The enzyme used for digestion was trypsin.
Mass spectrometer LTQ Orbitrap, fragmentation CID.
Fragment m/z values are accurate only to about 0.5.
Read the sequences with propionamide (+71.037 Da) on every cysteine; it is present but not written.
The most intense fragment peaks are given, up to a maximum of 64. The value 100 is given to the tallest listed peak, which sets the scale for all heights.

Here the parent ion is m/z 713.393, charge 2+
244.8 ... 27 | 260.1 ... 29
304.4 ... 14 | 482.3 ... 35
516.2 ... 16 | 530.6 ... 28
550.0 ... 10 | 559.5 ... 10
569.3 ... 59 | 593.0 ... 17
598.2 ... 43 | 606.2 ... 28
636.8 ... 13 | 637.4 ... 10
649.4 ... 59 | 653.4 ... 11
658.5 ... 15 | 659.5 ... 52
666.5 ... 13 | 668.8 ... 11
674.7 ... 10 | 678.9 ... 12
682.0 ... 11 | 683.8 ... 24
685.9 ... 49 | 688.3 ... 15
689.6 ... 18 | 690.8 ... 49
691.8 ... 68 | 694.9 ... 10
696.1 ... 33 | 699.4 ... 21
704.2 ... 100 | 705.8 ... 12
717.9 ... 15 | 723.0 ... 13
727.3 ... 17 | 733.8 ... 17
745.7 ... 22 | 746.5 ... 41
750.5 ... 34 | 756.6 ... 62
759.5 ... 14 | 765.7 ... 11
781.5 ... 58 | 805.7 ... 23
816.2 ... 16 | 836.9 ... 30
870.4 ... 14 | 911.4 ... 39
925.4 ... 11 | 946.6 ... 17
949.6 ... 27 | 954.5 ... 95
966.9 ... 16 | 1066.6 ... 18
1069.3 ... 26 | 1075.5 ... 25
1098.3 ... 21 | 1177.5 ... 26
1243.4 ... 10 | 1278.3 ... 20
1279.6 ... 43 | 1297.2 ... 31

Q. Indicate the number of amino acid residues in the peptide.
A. Peptide length = 13 residues.

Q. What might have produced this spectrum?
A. KPMDPEIVAANLK
Probability: 0.98

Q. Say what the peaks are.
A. y2 (260.1), y5 (516.2), y9 (954.5), y12(2+) (649.4), b5 (569.3), b12 (1279.6), precursor-H2O(2+) (704.2)

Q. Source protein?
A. NAD-dependent malic enzyme 4 (Defa_08020, A0ABQ0E6E9), residues 398 to 410.

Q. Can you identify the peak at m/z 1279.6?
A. The peak at m/z 1279.6 is assigned to b12, which represents the first 12 residues (KPMDPEIVAANL), charge 1+.